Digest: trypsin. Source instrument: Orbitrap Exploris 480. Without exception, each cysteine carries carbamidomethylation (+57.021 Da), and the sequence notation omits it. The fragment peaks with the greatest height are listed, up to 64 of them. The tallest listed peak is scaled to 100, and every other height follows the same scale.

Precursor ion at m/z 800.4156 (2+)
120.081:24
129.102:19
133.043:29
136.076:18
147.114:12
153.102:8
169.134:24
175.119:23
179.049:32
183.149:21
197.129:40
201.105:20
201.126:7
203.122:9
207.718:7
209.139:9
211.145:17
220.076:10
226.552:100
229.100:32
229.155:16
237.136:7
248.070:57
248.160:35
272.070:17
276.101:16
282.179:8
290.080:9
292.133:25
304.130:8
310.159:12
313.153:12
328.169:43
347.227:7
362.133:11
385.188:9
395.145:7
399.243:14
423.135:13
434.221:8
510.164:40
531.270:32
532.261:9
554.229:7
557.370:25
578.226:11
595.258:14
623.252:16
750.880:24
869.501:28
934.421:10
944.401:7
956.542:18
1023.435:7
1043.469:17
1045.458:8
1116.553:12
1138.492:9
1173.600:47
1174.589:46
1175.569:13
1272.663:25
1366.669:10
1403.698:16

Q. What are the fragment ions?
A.
- 129.10: y1-H2O
- 133.04: Imm-C(cam)
- 147.11: y1
- 169.13: a2
- 197.13: b2
- 248.16: y2
- 310.16: b3-H2O
- 313.15: int PTN
- 328.17: b3
- 347.23: y3
- 385.19: int PMVG
- 557.37: y5
- 750.88: y14^2
- 869.50: y8
- 956.54: y9
- 1043.47: b10
- 1116.55: y10
- 1173.60: y11
- 1272.66: y12
- 1403.70: y13

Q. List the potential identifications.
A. {"VPMVGCSPTNPLVTK": "99%"}

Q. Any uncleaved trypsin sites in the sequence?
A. The peptide contains none.